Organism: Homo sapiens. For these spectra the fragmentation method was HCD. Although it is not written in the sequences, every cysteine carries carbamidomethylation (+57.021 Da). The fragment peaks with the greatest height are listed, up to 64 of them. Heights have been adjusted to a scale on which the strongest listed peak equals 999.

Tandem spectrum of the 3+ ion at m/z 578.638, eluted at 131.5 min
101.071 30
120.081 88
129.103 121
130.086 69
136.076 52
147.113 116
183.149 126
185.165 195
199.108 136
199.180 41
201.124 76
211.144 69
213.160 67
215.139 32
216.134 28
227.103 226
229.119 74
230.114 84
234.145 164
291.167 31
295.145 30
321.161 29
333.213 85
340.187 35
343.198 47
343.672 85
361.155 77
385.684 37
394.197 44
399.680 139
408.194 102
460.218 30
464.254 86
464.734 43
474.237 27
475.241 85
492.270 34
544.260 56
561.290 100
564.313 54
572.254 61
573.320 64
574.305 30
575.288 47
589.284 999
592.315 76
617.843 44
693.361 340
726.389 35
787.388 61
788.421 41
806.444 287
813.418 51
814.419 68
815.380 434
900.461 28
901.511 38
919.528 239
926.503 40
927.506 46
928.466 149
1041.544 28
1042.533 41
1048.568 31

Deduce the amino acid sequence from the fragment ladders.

For the precursor at m/z 578.638 in charge state 3+, the neutral mass is 1732.892 Da.

y series, C-terminal residue first, counted from water plus a proton (19.018):
y1 147.113: +128.095 = K
y2 234.145: +87.032 = S
y3 333.213: +99.068 = V
y4 464.254: +131.041 = M
y5 592.315: +128.061 = Q
y6 693.361: +101.046 = T
y7 806.444: +113.083 = L/I
y8 919.528: +113.084 = L/I
y9 1048.568: +129.040 = E
Last y ion to whole peptide (MH+): 685.33 = an unresolved gap

b ions read from the N-terminal end; the starting point is a proton (1.007):
b(n) 475.241: +474.234 = an unresolved gap
b(n) 589.284: +114.043 = N
b(n) 815.380: +226.096 = a gap that could be E + P
b(n) 928.466: +113.086 = L/I
b(n) 1041.544: +113.078 = L/I

Across the two ladders, b 589.284 to the complement of y 1048.568: 97.05 = P

Partial sequence: <474.234>NPELLTQMVSK. I and L are not distinguished.

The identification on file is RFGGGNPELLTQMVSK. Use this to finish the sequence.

474.234 = RFGGG (calculated 474.234)
The whole peptide comes to 1732.893 Da, against 1732.892 measured.

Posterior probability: 99%
What each peak is:
  589.28 b(6)
  815.38 b(8)
  693.36 y(6)
  806.44 y(7)
  919.53 y(8)
  227.10 internal PE
  234.15 y(2)
  928.47 b(9)
  399.68 b(8)-NH3^2
  199.11 internal PE-CO
  129.10 y(1)-H2O
  147.11 y(1)
  408.19 b(8)^2
  561.29 a(6)
  120.08 imm(F)
  464.25 y(4)
  475.24 b(5)
  333.21 y(3)
  343.67 b(7)^2
  230.11 internal TQ
  361.16 internal TQM
  592.32 y(5)
  229.12 b(5)-H2O^2
  130.09 y(1)-NH3
  573.32 y(10)^2
  787.39 a(8)
  572.25 b(6)-NH3
  564.31 y(10)-H2O^2
  343.20 internal LTQ
  575.29 y(5)-NH3
  464.73 b(9)^2
  901.51 y(8)-H2O
  340.19 internal PEL
  215.14 internal LT
  1048.57 y(9)
  101.07 imm(Q)
  574.31 y(5)-H2O
  295.15 b(6)^2
  1041.54 b(10)
  216.13 y(2)-H2O
  474.24 internal LTQM